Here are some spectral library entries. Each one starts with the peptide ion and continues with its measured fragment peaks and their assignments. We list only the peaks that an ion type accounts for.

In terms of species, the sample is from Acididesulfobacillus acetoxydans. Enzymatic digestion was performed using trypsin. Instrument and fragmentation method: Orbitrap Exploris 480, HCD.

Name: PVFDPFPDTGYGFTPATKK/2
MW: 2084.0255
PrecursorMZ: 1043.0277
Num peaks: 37
120.082 10 immonium F
129.104 10 y1-H2O+
130.087 6 y1-NH3+
169.135 53 a2+
197.130 50 b2+
217.135 12 int(PF-CO)
245.130 10 int(PF)
344.199 8 b3+
360.157 7 int(FDP)
376.259 8 y3+
398.241 5 int(PATK)
459.227 100 b4+
544.347 39 y5+
556.280 11 b5+
645.392 9 y6+
675.353 9 a6+
691.851 37 y13++
703.349 26 b6+
765.385 5 y14++
800.390 5 b7+
813.915 51 y15++
849.483 13 y8+
871.429 12 y16++
915.436 9 b8+
944.964 13 y17++
1012.558 6 y9+
1034.021 6 parent-H2O++
1069.578 11 y10+
1170.625 21 y11+
1236.567 6 b11+
1285.664 6 y12+
1364.703 8 y13-H2O+
1382.702 89 y13+
1529.777 14 y14+
1541.688 8 b14+
1626.830 72 y15+
1741.856 14 y16+
P(correct): 99%

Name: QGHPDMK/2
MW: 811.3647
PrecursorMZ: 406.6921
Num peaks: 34
101.072 8 a1+
101.108 4 immonium K
104.053 16 immonium M
110.072 70 immonium H
129.103 74 y1-H2O+
130.087 25 y1-NH3+
147.113 63 y1+
158.094 4 a2+
168.078 8 b2-H2O+
169.062 5 b2-NH3+
195.089 13 int(GH)
213.088 13 int(PD)
235.120 7 int(HP)
259.113 16 b5-H2O++
260.145 9 y2-H2O+
278.156 100 y2+
305.137 21 b3-H2O+
306.121 51 b3-NH3+
314.152 9 y5++
323.147 15 b3+
344.130 9 int(PDM)
350.146 17 int(HPD)
393.182 10 y3+
397.689 42 parent-H2O++
398.181 45 parent-NH3++
472.225 5 y4-H2O+
481.189 4 int(HPDM)
490.235 69 y4+
517.218 38 b5-H2O+
518.203 83 b5-NH3+
535.226 12 b5+
609.287 5 y5-H2O+
627.292 6 y5+
649.247 7 b6-NH3+
P(correct): 99%

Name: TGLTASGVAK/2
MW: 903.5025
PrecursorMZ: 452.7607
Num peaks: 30
129.103 24 y1-H2O+
130.087 5 y1-NH3+
131.082 13 a2+
143.119 9 int(GL-CO)
147.114 10 y1+
159.077 32 b2+
171.114 4 int(GL)
187.145 5 int(LT-CO)
201.125 4 y2-NH3+
215.140 8 int(LT)
218.152 15 y2+
254.152 5 b3-H2O+
272.163 13 b3+
315.170 5 int(ASGV)
317.221 3 y3+
355.202 4 b4-H2O+
364.719 4 y8-H2O++
373.212 5 b4+
374.242 7 y4+
393.231 12 y9-H2O++
443.258 4 y5-H2O+
443.755 9 parent-H2O++
461.274 21 y5+
532.311 39 y6+
615.345 3 y7-H2O+
633.360 100 y7+
728.428 3 y8-H2O+
746.444 22 y8+
785.462 4 y9-H2O+
803.465 20 y9+
P(correct): 99%